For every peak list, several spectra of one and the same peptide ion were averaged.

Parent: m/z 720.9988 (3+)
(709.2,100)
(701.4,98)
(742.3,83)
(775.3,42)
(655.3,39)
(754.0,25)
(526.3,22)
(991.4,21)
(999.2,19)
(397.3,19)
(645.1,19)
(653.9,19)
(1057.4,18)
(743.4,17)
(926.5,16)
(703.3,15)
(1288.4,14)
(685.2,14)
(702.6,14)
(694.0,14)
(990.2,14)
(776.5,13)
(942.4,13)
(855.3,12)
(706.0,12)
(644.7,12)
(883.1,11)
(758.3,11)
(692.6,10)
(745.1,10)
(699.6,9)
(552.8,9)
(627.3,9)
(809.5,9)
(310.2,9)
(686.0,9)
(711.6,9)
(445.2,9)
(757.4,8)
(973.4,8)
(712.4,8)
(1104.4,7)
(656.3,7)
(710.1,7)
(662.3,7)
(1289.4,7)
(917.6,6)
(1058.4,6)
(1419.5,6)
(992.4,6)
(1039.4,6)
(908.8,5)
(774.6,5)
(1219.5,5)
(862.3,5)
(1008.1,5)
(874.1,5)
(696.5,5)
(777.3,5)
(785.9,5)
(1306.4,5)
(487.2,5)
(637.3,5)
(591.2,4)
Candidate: QAFDEAISELDSLSEESYK
ID confidence: very strong
Formula: C93H141N21O38; Bonds covered: 13 of 18; Source protein: Checkpoint signal transducer rad24 (rad24, P42656)
Peak annotations:
310.2  y2
397.3  y3
445.2  b4-NH3
487.2  b9-H2O++
526.3  y4
552.8  b10++
591.2  b5
637.3  y5-H2O
644.7  b12-H2O++
653.9  b12++
655.3  y5
656.3  y5 isotope
662.3  b6
694.0  y12++
701.4  b13-H2O++
742.3  y6
743.4  y6 isotope
745.1  b14-H2O++
754.0  b14++
757.4  b7-H2O
758.3  b7-NH3
775.3  b7
785.9  y14++
809.5  b15-H2O++
855.3  y7
862.3  b8
874.1  b16-H2O++
883.1  b16++
917.6  b17-H2O++
926.5  b17++
942.4  y8
973.4  b9-H2O
991.4  b9
992.4  b9 isotope
1039.4  y9-H2O
1057.4  y9
1058.4  y9 isotope
1104.4  b10
1219.5  b11
1306.4  b12
1419.5  b13

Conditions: organism=Schizosaccharomyces pombe. How were the ions fragmented? By CID. Fragment tolerance: 0.5 m/z.